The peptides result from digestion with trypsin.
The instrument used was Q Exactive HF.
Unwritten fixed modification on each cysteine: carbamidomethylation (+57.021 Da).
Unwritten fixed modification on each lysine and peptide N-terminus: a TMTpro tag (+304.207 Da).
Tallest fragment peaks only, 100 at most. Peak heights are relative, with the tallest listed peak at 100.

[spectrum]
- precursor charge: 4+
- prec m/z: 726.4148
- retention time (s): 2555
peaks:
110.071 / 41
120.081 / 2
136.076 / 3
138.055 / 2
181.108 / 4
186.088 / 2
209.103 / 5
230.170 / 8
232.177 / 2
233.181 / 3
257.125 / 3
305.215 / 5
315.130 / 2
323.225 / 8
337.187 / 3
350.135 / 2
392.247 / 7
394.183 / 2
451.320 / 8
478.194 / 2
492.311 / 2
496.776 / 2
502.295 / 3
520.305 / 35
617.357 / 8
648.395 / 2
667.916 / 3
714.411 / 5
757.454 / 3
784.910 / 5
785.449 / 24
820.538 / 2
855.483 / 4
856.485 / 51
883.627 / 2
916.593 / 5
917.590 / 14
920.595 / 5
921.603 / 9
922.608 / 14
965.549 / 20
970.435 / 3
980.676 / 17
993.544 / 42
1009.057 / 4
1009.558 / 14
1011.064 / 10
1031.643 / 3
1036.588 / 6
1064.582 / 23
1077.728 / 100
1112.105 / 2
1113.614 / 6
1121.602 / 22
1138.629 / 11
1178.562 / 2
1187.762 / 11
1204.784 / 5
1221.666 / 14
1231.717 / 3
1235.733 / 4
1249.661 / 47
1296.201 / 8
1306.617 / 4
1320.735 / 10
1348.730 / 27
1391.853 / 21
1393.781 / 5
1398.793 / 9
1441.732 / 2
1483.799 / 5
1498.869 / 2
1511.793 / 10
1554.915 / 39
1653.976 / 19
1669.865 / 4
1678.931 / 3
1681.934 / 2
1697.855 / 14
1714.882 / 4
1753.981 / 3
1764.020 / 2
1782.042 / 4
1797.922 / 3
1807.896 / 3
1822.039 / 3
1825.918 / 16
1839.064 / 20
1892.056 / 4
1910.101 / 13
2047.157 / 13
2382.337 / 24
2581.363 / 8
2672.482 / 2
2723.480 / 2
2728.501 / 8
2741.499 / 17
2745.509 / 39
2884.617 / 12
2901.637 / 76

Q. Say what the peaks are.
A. 110.071 is imm(H); 136.076 is imm(Y); 181.108 is int. AH-CO; 186.088 is int. GQ; 209.103 is int. AH; 257.125 is int. AGQ; 305.215 is cleaved tag; 315.130 is int. GEQ; 337.187 is int. PPAA; 350.135 is int. YGE; 392.247 is b1; 394.183 is int. HAGQ; 451.320 is y1; 478.194 is int. YGEQ; 492.311 is a2; 502.295 is b2-H2O; 520.305 is b2; 617.357 is b3; 667.916 is y6²⁺; 714.411 is b4; 757.454 is a5; 784.910 is b13²⁺; 785.449 is b5; 856.485 is b6; 883.627 is y2; 965.549 is a7; 980.676 is y3; 993.544 is b7; 1036.588 is a8; 1064.582 is b8; 1077.728 is y4; 1121.602 is b9; 1221.666 is a10; 1249.661 is b10; 1320.735 is a11; 1348.730 is b11; 1391.853 is y7; 1483.799 is a12; 1511.793 is b12; 1554.915 is y8; 1653.976 is y9; 1669.865 is a14; 1697.855 is b14; 1764.020 is y10-H2O; 1782.042 is y10; 1797.922 is a15; 1807.896 is b15-H2O; 1822.039 is y11-NH3; 1825.918 is b15; 1839.064 is y11; 1910.101 is y12; 2047.157 is y13

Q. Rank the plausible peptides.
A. SQPPAAHAGQVYGEQPPKK [99%]